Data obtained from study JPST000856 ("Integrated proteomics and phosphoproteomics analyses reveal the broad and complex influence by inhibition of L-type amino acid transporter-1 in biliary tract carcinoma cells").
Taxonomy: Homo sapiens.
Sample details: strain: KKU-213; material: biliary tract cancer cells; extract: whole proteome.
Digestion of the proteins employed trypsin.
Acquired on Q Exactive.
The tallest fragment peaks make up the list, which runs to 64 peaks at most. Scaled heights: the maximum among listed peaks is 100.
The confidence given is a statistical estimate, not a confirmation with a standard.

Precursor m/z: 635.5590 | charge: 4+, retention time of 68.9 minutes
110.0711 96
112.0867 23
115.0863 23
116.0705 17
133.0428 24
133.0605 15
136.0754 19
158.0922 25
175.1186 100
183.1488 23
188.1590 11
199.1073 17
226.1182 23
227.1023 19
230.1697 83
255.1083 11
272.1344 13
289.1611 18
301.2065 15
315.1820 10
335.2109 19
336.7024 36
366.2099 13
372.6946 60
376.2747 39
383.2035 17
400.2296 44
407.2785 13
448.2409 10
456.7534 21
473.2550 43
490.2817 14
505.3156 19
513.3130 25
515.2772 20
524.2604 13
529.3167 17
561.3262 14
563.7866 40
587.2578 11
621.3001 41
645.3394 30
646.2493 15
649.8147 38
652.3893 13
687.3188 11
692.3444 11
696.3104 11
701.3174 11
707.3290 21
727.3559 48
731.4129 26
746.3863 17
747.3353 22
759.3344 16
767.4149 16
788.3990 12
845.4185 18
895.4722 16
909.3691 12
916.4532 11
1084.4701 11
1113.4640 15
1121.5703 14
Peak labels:
175.1186 y1
400.2296 y3
513.3130 y4
335.2109 y5++
456.7534 y7++
649.8147 y10++
707.3290 y11++
301.2065 b1
473.2550 b3
315.1820 b4++
372.6946 b5++
563.7866 b9++
621.3001 b10++
701.3174 b11++
158.0922 y1-NH3
383.2035 y3-NH3
652.3893 y5-NH3
767.4149 y6-NH3
895.4722 y7-NH3
448.2409 y7-NH3++
1121.5703 y9-NH3
727.3559 b5-NH3
199.1073 internal PE-CO
226.1182 internal PQ
227.1023 internal PE
272.1344 internal DR
112.0867 imm(R-NH3)
133.0428 imm(C(cam))
230.1697 whole tag
Interpretation: (tmt)-AGDRDPLGN(deam)DC(cam)PEQDRLPQR
Est. probability: 98%
Mods: a TMT 6/10/11-plex tag on the N-terminus, deamidation on N9 and carbamidomethylation on C11
Intensity explained: 55%
Cleavages seen: 12 of 19
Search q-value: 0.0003
Organism: Homo sapiens
Neutral mass: 2538.207 Da
Order taken from the database: G2-D3, P6-N9, P12-E13, Q14-D15, P18-Q19